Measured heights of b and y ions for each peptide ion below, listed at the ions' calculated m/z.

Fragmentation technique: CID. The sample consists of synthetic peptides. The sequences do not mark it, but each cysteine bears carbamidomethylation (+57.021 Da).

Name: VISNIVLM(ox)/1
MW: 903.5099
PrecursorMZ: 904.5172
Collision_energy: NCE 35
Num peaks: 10
279.1373 60 y2
378.2057 90 y3
414.2347 190 b4
491.2898 60 y4
527.3188 549 b5
605.3327 70 y5
626.3872 999 b6
692.3647 180 y6
739.4713 679 b7
805.4488 10 y7

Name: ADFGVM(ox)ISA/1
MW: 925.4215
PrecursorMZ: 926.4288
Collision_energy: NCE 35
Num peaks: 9
437.2065 120 y4
490.2296 30 b5
536.2748 20 y5
593.2963 20 y6
637.2650 240 b6
740.3647 160 y7
750.3491 999 b7
837.3811 490 b8
855.3917 30 y8

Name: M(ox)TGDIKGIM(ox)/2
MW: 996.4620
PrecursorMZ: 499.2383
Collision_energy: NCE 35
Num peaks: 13
166.0532 333 y1
249.0903 416 b2
336.1588 166 y3
416.7153 166 b8++
421.1388 500 b4
425.7206 83 y8++
464.2537 583 y4
534.2228 333 b5
577.3378 333 y5
692.3647 250 y6
749.3862 999 y7
832.4233 833 b8
850.4339 83 y8

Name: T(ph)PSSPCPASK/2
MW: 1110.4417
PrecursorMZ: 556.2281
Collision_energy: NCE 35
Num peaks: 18
234.1448 100 y2
279.0740 490 b2
305.1819 20 y3
330.1627 200 y6++
366.1061 70 b3
373.6787 60 y7++
402.2347 579 y4
417.1947 250 y8++
453.1381 260 b4
465.7211 130 y9++
659.3181 999 y6
710.2215 290 b6
746.3502 480 y7
807.2743 20 b7
833.3822 739 y8
878.3114 160 b8
930.4349 30 y9
965.3434 70 b9

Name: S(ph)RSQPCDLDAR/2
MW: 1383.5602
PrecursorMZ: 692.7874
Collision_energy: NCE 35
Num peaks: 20
246.1561 999 y2
324.1068 20 b2
361.1830 30 y3
411.1388 10 b3
423.6924 10 y7++
474.2671 470 y4
539.1973 140 b4
570.2130 20 b9++
589.2940 40 y5
605.7316 10 b10++
609.2882 260 y10++
636.2501 20 b5
796.2808 20 b6
846.3774 310 y7
911.3077 190 b7
974.4360 30 y8
1024.3917 20 b8
1061.4680 70 y9
1139.4187 480 b9
1210.4558 30 b10

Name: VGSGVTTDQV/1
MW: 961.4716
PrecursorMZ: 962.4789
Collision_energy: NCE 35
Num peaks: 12
361.1718 60 y3
400.2191 60 b5
462.2195 50 y4
501.2667 150 b6
563.2672 490 y5
602.3144 120 b7
662.3356 40 y6
717.3414 769 b8
719.3570 120 y7
806.3890 240 y8
845.4000 999 b9
863.4105 170 y9

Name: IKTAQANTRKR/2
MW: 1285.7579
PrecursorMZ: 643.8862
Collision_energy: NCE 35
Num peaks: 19
242.1863 52 b2
303.2139 86 y2
343.2340 34 b3
459.3150 17 y3
472.7729 86 y8++
492.7829 103 b9++
523.2967 224 y9++
542.3297 34 b5
556.8304 172 b10++
560.3627 34 y4
587.3442 258 y10++
613.3668 775 b6
674.4056 52 y5
727.4097 52 b7
745.4427 121 y6
873.5013 34 y7
944.5385 52 y8
984.5585 121 b9
1112.6534 999 b10

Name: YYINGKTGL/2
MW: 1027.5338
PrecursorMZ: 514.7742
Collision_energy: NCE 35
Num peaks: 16
290.1711 20 y3
327.1339 639 b2
351.7109 50 y7++
418.2660 30 y4
420.7162 30 b7++
433.2425 20 y8++
440.2180 200 b3
449.2269 120 b8++
475.2875 200 y5
554.2609 70 b4
589.3304 559 y6
702.4145 999 y7
739.3774 20 b6
840.4250 20 b7
865.4778 50 y8
897.4465 110 b8

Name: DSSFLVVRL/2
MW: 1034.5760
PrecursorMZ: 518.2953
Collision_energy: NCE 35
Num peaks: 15
203.0663 30 b2
288.2030 190 y2
373.7498 20 y6++
387.2714 310 y3
417.2658 40 y7++
437.1667 70 b4
452.7480 999 b8++
486.3398 320 y4
550.2507 170 b5
599.4239 250 y5
649.3192 180 b6
746.4923 80 y6
748.3876 130 b7
833.5244 60 y7
904.4887 160 b8